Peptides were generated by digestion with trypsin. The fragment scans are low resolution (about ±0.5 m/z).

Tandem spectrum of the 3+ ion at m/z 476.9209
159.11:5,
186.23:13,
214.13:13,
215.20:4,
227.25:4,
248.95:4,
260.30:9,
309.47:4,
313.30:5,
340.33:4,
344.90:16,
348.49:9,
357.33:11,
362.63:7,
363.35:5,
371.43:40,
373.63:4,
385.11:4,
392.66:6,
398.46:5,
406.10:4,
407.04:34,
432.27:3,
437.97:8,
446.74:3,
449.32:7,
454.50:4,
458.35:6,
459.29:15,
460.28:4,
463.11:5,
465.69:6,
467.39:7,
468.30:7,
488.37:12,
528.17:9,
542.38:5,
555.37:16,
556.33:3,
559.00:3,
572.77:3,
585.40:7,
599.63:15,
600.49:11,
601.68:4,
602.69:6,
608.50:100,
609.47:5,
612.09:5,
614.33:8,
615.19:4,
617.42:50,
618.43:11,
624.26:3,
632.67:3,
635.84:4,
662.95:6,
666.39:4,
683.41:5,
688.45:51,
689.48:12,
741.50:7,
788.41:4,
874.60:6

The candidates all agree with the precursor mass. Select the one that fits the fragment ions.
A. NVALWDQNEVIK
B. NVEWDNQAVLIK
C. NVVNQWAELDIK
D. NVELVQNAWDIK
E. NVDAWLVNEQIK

Choose C, NVVNQWAELDIK. Matched ions (b and y): 7 for A, 4 for B, 14 for C, 9 for D and 3 for E.

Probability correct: 99%
Matched peaks:
immonium W: 159.11
a2: 186.23
b2: 214.13
y2: 260.30
b3: 313.30
y6^2: 344.90
y3-18: 357.33
b6^2: 371.43
b7^2: 407.04
y7^2: 437.97
y4: 488.37
b9^2: 528.17
b5: 555.37
b5 M+1: 556.33
y9^2: 559.00
y10^2: 608.50
y5: 617.42
y5 M+1: 618.43
y6: 688.45
y6 M+1: 689.48
b6: 741.50
y7: 874.60